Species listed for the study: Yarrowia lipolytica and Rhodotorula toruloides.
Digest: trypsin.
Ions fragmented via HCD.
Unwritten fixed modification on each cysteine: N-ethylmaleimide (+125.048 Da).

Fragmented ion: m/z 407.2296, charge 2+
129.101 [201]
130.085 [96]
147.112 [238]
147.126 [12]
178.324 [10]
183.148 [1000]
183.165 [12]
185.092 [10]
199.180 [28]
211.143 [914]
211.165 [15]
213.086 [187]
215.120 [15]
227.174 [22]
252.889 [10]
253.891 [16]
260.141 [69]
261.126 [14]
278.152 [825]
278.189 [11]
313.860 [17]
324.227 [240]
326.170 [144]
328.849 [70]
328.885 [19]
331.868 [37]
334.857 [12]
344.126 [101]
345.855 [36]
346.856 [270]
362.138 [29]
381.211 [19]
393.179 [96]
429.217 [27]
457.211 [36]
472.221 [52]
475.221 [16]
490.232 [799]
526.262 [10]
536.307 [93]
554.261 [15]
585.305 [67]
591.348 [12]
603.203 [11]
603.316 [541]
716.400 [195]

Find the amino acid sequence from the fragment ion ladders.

The precursor ion at m/z 407.2296 carries charge 2+, so its neutral mass is 812.445 Da.

The y-ion series, read from the C-terminus, with a start of 19.018 (water plus a proton):
y1 147.112: +128.094 = K
y2 278.152: +131.040 = M
y3 393.179: +115.027 = D
y4 490.232: +97.053 = P
y5 603.316: +113.084 = L/I
y6 716.400: +113.084 = L/I
Subtracting the last y ion from MH+: 97.05 = P

Series: b; read from: N-terminus; start: a proton (1.007):
b2 211.143: +210.136 = possibly L/I + P (order not shown)
b3 324.227: +113.084 = L/I
b5 536.307: +212.080 = possibly D + P (order not shown)
Subtract the last b ion from the whole peptide (MH+, less water): 259.13 = possibly K + M (order not shown)

PIIPDMK is the matched peptide, and its calculated mass is 812.447 Da. Caveat: nothing in these steps tells L from I.

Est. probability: 99%
What each peak is:
- 183.148: a2
- 211.143: b2
- 278.152: y2
- 490.232: y4
- 603.316: y5
- 324.227: b3
- 147.112: y1
- 129.101: y1-H2O
- 716.400: y6
- 213.086: internal-PD
- 326.170: internal-IPD
- 344.126: internal-PDM
- 393.179: y3
- 130.085: y1-NH3
- 536.307: b5
- 260.141: y2-H2O
- 585.305: y5-H2O
- 472.221: y4-H2O
- 457.211: internal-IPDM
- 199.180: internal-II-CO
- 227.174: internal-II
- 261.126: y2-NH3
- 185.092: internal-PD-CO